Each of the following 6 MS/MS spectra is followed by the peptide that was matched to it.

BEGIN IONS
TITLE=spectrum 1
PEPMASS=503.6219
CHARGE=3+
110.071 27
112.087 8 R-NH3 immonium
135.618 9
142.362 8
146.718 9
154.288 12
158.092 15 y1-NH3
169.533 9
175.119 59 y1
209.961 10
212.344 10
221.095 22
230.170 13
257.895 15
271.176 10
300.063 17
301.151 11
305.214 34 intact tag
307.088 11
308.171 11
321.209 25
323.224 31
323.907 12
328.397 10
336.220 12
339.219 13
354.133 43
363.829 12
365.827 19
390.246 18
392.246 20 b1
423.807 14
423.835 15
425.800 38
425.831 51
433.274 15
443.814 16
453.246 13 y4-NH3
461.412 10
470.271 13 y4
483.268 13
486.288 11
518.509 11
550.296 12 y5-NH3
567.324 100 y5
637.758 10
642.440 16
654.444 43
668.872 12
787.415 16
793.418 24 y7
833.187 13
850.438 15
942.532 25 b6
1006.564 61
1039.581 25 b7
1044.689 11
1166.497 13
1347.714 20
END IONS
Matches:
1) (+304.21)-SPARPEPPPTR [98%]
Mass error: +0.5 ppm
Matched intensity: 30%
Observed mass: 1507.844 Da

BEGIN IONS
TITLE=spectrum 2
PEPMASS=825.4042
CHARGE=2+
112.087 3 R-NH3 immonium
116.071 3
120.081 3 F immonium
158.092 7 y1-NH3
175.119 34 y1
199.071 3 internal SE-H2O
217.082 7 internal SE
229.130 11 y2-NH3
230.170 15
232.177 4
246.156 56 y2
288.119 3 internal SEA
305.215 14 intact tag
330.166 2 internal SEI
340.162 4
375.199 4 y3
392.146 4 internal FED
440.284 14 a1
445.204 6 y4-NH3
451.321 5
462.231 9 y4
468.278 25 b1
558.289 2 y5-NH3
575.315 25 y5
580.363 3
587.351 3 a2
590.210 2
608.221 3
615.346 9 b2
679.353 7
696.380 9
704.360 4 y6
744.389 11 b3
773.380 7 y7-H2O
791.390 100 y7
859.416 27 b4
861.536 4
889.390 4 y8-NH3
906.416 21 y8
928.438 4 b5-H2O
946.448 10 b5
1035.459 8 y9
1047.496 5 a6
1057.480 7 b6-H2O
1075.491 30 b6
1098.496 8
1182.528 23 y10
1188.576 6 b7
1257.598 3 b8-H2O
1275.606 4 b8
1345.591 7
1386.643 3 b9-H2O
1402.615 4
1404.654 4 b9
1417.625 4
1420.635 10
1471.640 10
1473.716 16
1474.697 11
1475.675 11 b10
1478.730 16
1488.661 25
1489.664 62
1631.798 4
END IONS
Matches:
1) (+304.21)-YFEDSEISEAR [99%]
Mass error: +2.0 ppm
Matched intensity: 69%
Observed mass: 1648.794 Da

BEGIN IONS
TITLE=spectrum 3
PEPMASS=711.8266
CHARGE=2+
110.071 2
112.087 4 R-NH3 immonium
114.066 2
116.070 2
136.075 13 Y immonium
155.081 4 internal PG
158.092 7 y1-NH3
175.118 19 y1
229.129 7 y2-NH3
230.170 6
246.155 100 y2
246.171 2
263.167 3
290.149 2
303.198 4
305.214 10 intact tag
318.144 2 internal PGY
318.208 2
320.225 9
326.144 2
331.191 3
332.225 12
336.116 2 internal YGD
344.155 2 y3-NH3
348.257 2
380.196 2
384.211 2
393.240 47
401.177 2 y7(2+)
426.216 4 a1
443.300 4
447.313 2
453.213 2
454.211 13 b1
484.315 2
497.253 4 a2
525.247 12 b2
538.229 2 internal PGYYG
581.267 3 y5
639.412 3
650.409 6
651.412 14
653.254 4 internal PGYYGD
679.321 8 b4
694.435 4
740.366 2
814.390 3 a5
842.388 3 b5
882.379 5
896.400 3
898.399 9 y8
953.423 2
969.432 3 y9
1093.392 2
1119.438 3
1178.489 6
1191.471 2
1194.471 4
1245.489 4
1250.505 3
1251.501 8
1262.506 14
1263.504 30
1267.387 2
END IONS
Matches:
1) [+304.2071]-C[+45.9877]APGYYGDAR [90%]
Observed mass: 1421.639 Da

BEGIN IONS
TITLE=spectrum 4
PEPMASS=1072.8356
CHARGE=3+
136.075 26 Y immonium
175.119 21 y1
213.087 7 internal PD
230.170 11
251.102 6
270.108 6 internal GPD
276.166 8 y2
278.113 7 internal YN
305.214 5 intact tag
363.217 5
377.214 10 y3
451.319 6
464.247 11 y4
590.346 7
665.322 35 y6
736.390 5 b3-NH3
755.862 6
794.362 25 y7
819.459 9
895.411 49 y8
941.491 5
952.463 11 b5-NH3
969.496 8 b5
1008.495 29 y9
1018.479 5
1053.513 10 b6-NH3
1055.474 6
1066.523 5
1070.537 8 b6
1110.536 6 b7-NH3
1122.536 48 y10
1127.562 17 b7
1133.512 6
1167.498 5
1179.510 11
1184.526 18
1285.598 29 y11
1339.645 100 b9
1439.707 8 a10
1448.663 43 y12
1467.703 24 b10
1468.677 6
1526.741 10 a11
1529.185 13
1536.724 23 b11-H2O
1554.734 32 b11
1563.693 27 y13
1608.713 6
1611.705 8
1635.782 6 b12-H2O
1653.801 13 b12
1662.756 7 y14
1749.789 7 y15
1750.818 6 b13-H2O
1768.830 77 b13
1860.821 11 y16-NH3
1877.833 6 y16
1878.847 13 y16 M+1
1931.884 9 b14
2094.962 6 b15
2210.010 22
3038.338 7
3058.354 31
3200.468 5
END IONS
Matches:
1) (+304.21)-YRESETGPDQSVDYYNLTESNSTTR [99%]
Mass error: +1.1 ppm
Matched intensity: 79%
Observed mass: 3215.485 Da

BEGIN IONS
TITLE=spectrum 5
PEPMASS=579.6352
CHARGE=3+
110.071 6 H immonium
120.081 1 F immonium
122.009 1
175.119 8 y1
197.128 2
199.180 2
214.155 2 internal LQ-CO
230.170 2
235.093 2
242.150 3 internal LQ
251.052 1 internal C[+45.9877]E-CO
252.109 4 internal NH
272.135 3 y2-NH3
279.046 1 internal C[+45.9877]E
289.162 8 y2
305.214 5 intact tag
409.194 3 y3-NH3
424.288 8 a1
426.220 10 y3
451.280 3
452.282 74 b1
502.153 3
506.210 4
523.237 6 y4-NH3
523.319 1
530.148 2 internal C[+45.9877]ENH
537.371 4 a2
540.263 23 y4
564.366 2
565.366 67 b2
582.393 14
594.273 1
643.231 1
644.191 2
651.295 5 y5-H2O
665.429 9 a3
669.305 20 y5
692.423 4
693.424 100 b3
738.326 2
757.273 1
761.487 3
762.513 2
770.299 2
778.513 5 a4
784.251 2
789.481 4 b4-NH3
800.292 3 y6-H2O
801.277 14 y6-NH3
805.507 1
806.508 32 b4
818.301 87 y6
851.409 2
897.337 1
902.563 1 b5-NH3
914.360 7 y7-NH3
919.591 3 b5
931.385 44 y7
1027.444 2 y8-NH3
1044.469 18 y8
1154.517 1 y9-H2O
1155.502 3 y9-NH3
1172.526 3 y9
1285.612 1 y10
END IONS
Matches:
1) [+304.2071]-FLQLLC[+45.9877]ENHNR [90%]
Observed mass: 1735.884 Da

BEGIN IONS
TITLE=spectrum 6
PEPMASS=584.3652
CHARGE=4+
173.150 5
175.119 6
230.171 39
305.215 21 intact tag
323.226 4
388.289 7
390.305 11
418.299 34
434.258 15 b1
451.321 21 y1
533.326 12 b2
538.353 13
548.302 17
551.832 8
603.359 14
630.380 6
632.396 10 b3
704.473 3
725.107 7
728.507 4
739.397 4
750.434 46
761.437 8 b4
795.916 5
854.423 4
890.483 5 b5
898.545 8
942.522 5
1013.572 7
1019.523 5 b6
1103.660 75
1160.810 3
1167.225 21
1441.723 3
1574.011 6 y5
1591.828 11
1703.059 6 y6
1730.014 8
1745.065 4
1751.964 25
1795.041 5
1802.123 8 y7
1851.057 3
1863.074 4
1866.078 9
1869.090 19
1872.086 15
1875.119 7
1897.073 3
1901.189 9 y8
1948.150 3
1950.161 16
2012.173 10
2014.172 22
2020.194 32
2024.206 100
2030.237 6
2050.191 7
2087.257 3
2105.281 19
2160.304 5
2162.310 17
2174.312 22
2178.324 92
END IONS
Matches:
1) (+304.21)-EVVEEEK(+304.21)K(+304.21)K(+304.21) [90%]
Mass error: +0.2 ppm
Matched intensity: 13%
Observed mass: 2333.432 Da

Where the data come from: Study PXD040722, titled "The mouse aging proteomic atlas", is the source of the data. Derived from Mus musculus. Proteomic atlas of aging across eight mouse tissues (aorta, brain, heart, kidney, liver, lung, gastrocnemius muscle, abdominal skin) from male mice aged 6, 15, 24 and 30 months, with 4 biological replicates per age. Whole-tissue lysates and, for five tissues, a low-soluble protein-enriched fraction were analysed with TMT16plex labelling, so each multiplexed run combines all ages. Digest: trypsin. Recorded on Orbitrap Fusion Lumos.